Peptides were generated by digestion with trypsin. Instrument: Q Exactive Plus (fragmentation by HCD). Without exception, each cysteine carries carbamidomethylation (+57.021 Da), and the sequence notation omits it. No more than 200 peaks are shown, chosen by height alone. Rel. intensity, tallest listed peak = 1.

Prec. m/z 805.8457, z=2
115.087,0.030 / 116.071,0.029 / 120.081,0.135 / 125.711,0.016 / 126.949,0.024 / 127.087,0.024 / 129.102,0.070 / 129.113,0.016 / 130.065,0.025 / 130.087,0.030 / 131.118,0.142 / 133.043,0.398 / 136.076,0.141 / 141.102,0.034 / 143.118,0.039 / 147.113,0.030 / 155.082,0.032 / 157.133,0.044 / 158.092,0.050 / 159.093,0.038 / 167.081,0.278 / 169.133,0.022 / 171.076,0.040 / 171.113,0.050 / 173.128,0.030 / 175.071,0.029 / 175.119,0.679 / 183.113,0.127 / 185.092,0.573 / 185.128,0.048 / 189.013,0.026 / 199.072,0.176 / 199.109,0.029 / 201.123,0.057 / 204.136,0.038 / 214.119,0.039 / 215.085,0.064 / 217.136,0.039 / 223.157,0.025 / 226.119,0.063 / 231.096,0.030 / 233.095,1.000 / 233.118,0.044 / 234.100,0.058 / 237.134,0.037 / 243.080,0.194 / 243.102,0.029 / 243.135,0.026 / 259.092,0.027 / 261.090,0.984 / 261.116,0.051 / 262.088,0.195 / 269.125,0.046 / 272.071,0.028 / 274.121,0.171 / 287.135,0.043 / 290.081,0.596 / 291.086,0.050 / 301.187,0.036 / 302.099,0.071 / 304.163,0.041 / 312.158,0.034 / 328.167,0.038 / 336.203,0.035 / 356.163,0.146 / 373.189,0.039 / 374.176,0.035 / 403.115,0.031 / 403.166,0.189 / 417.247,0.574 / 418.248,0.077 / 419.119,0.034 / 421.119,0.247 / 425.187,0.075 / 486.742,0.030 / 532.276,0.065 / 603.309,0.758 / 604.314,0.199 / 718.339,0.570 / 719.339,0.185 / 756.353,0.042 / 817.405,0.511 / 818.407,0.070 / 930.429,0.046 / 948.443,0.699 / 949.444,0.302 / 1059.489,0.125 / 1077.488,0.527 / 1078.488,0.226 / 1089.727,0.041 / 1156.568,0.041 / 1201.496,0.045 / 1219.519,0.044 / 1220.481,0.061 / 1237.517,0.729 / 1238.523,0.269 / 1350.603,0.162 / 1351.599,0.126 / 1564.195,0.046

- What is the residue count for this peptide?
  Number of residues: 13.

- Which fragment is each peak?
  175.12 y1, 304.16 y2, 417.25 y3, 532.28 y4, 603.31 y5, 718.34 y6, 817.41 y7, 948.44 y8, 1077.49 y9, 1237.52 y10, 1350.60 y11, 261.09 b2, 374.18 b3, 158.09 y1-NH3, 287.14 y2-NH3, 930.43 y8-H2O, 1059.49 y9-H2O, 1219.52 y10-H2O, 1220.48 y10-NH3, 243.08 b2-H2O, 356.16 b3-H2O, 233.10 a2, 243.14 int LE, 262.09 int CE-CO, 272.07 int CE-H2O, 274.12 int IC, 290.08 int CE, 302.10 int DAD, 403.17 int ICE, 421.12 int CEM, 129.11 imm R, 133.04 imm C(cam), 234.10 a2 M+1, 291.09 int CE M+1, 418.25 y3 M+1, 604.31 y5 M+1, 719.34 y6 M+1, 818.41 y7 M+1, 949.44 y8 M+1, 1078.49 y9 M+1, 1238.52 y10 M+1, 1351.60 y11 M+1

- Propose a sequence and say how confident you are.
  EMICEMVDADLER
Match probability: 0.99
Not ruled out: nothing close

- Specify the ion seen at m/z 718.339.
  You are looking at y6 at m/z 718.339, which corresponds to the last 6 residues (DADLER), charge 1+.

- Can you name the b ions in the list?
  b2 and b3.

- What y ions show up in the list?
  y1, y2, y3, y4, y5, y6, y7, y8, y9, y10 and y11.

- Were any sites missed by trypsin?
  None present.